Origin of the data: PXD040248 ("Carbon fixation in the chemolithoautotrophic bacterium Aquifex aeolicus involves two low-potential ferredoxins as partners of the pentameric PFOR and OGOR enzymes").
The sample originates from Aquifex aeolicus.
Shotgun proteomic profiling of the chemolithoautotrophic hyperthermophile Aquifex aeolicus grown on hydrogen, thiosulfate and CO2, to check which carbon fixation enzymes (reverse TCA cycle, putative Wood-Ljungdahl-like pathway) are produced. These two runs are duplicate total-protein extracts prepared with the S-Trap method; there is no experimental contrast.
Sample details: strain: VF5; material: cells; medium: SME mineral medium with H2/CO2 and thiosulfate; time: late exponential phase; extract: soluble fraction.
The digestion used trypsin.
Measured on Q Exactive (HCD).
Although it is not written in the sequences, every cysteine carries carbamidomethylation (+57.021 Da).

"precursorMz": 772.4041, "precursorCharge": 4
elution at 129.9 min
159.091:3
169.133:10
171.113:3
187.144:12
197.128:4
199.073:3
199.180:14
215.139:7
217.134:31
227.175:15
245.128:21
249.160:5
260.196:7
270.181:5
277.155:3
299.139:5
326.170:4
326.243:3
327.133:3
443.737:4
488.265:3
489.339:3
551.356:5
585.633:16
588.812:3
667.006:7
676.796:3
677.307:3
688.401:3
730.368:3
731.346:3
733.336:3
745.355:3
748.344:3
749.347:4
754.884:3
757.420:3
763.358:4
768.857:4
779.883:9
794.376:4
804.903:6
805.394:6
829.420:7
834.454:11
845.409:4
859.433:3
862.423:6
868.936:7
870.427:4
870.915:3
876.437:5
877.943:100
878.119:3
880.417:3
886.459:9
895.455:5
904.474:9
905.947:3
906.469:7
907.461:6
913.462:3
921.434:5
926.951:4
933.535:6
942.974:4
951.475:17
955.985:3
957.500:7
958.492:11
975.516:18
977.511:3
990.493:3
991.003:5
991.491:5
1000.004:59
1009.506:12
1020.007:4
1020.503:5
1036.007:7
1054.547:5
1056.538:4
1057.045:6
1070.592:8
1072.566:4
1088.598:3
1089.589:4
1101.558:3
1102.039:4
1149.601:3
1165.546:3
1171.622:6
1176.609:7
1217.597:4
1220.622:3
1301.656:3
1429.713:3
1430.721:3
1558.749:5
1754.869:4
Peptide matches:
1. ILVFNTSEALPFPVEEETHVSEETKLK [99%]
PTMs: none
Chemical formula: C140H220N32O46
Error: +0.4 ppm
Backbone bonds with an ion: 17 of 26
Protein match: Aspartate--tRNA(Asp/Asn) ligase (aspS, O67589)
Residues: 108-134
Organism: Aquifex aeolicus
Neutral mass: 3085.587 Da
Residues the ladder does not order: F4-T6, S7-E8, S21-E23, T24-K25, L26-K27
Fragment assignments: internal PV-CO 169.133, internal PV 197.128, a(2) 199.180, internal PF-CO 217.134, b(2) 227.175, internal PF 245.128, y(2) 260.196, internal PVE 326.170, b(3) 326.243, y(4) 489.339, y(15) 3+ 585.633, y(17) 3+ 667.006, b(6) 688.401, b(7)-H2O 757.420, y(13) 2+ 779.883, y(14) 2+ 829.420, y(7) 834.454, y(15)-H2O 2+ 868.936, y(15) 2+ 877.943, b(8)-H2O 886.459, b(8) 904.474, y(8) 933.535, y(16)-NH3 2+ 942.974, y(16) 2+ 951.475, b(9)-H2O 957.500, b(9)-NH3 958.492, b(9) 975.516, y(17)-H2O 2+ 991.003, y(17)-NH3 2+ 991.491, y(17) 2+ 1000.004, y(18) 2+ 1056.538, y(18) 2+ isotope 1057.045, y(9) 1070.592, b(10) 1088.598, y(10) 1171.622, y(12) 1429.713, y(25) 2+ 1430.721, y(13) 1558.749, y(15) 1754.869